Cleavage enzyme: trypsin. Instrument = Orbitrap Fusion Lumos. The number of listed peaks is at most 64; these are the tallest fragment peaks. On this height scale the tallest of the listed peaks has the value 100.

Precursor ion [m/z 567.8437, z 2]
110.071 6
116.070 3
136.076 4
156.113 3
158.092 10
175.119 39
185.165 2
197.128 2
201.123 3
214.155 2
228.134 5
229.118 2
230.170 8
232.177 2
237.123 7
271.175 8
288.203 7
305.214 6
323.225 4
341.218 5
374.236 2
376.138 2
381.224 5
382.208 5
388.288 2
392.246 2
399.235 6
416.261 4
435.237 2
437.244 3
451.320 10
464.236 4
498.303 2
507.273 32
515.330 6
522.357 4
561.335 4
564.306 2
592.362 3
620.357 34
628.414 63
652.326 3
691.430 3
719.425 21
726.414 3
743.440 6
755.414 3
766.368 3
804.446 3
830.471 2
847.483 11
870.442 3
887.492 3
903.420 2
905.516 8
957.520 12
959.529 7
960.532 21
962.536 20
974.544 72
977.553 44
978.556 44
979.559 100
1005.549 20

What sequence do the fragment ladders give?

From precursor m/z 567.8437 and charge 2+, the neutral mass comes to 1133.673 Da.

y series, read from the C-terminus, starting from water plus a proton (19.018):
y1 175.119: +156.101 = R
y2 288.203: +113.084 = L/I
y3 416.261: +128.058 = Q
y4 515.330: +99.069 = V
y5 628.414: +113.084 = L/I
y6 743.440: +115.026 = D
MH+ minus the last y ion: 391.24 = S with the terminal +304.21

For the b series, read from the N-terminus and start from a proton (1.007):
b1 392.246: +391.239 = S with the terminal +304.21
b2 507.273: +115.027 = D
b3 620.357: +113.084 = L/I
b4 719.425: +99.068 = V
b5 847.483: +128.058 = Q
Going from the last b ion to the whole peptide (MH+ minus water): 269.19 = tentatively L/I + R, order unknown

The spectrum is assigned to (tmtpro)-SDIVQLR, calculated mass 1133.673 Da. Telling L from I takes more than these masses.

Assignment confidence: almost certain
Fragment matches: 158.092 [y1-NH3], 175.119 [y1], 271.175 [y2-NH3], 288.203 [y2], 305.214 [intact tag], 341.218 [int IVQ], 392.246 [b1], 399.235 [y3-NH3], 416.261 [y3], 498.303 [y4-NH3], 507.273 [b2], 515.330 [y4], 592.362 [a3], 620.357 [b3], 628.414 [y5], 691.430 [a4], 719.425 [b4], 726.414 [y6-NH3], 743.440 [y6], 847.483 [b5]